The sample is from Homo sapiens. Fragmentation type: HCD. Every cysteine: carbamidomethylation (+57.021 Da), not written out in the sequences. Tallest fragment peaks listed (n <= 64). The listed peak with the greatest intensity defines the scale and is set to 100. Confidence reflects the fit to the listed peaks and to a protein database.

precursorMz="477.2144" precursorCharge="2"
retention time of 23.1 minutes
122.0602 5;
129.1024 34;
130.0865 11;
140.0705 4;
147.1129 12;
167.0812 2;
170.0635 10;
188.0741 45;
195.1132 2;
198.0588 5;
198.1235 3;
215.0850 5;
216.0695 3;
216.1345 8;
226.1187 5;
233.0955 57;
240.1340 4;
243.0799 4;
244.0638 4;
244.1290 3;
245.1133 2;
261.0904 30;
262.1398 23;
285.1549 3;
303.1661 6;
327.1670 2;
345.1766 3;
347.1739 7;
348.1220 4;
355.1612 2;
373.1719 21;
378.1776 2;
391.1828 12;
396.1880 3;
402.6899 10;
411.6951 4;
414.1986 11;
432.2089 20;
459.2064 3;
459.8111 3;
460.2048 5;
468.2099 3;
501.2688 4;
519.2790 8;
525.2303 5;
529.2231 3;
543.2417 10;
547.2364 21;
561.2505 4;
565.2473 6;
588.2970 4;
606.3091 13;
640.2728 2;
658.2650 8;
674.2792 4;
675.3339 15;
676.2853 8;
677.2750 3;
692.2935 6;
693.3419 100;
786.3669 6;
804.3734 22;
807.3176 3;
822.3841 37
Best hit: MESSKEDK [0.99]
PTMs: none
Intensity explained: 72%
Species: Homo sapiens
Residues the ladder does not order: none
Fragment assignments:
| m/z | ion |
|---|---|
| 129.1024 | y1-H2O |
| 130.0865 | y1-NH3 |
| 147.1129 | y1 |
| 198.1235 | int SK-H2O |
| 216.1345 | int SK |
| 233.0955 | a2 |
| 243.0799 | b2-H2O |
| 244.1290 | y2-H2O |
| 245.1133 | y2-NH3 |
| 261.0904 | b2 |
| 262.1398 | y2 |
| 285.1549 | int SSK-H2O |
| 303.1661 | int SSK |
| 327.1670 | int SKE-H2O |
| 345.1766 | int SKE |
| 347.1739 | y6^2 |
| 348.1220 | b3 |
| 373.1719 | y3-H2O |
| 391.1828 | y3 |
| 402.6899 | y7-H2O^2 |
| 411.6951 | y7^2 |
| 432.2089 | int ESSK |
| 460.2048 | int SKED |
| 468.2099 | prec-H2O^2 |
| 501.2688 | y4-H2O |
| 519.2790 | y4 |
| 588.2970 | y5-H2O |
| 606.3091 | y5 |
| 674.2792 | b6-H2O |
| 675.3339 | y6-H2O |
| 692.2935 | b6 |
| 693.3419 | y6 |
| 804.3734 | y7-H2O |
| 807.3176 | b7 |
| 822.3841 | y7 |